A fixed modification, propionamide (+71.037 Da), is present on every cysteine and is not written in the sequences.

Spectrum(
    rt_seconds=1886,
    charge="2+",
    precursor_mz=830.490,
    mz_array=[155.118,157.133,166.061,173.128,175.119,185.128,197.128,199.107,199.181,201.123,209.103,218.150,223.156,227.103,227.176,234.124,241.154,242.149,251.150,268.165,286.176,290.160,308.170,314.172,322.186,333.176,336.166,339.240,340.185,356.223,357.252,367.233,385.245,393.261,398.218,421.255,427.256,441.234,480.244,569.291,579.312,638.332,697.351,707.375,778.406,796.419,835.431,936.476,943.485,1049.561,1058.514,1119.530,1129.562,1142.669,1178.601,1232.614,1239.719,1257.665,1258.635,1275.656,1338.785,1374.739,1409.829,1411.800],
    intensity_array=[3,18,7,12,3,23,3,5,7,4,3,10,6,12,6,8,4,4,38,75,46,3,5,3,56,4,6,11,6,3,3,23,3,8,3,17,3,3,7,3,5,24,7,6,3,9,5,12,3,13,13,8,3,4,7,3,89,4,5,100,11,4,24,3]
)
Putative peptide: LHAVPSQGLWLLGLR (90%)
Elemental formula: C78H126N22O18; Calculated monoisotopic mass: 1658.9620 Da; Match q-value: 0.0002; Neutral mass: 1658.965 Da; Order not fixed by the main ion series: L1-H2, S6-L14
Fragment annotation: {"y1": 175.119, "a2": 223.156, "b2": 251.150, "internal AVP": 268.165, "internal HAV": 308.170, "b3": 322.186, "a4": 393.261, "b4": 421.255, "y10": 1142.669, "y11": 1239.719, "y12": 1338.785, "y13": 1409.829}
Probable co-eluting peptide: ALTVPELTQQVFDAK (2+, m/z 830.45): b2 185.128, y2 218.150, b3 286.176, y3 333.176, b4 385.245, y4 480.244, y5 579.312, y6 707.375, y7 835.431, y8 936.476, y9 1049.561, y10 1178.601, y11 1275.656

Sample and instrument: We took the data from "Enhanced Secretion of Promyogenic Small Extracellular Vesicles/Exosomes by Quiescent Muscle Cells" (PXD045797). Organism(s): Mus musculus. Experimental condition: strain: C2C12A2 myoblast subclone; material: small extracellular vesicles (exosomes) from culture supernatant; extract: ultracentrifugation exosome pellet, SDS-PAGE in-gel trypsin digest. Digestion enzyme: trypsin. The fragmentation method was HCD, and the measurements were made on Orbitrap Exploris 240.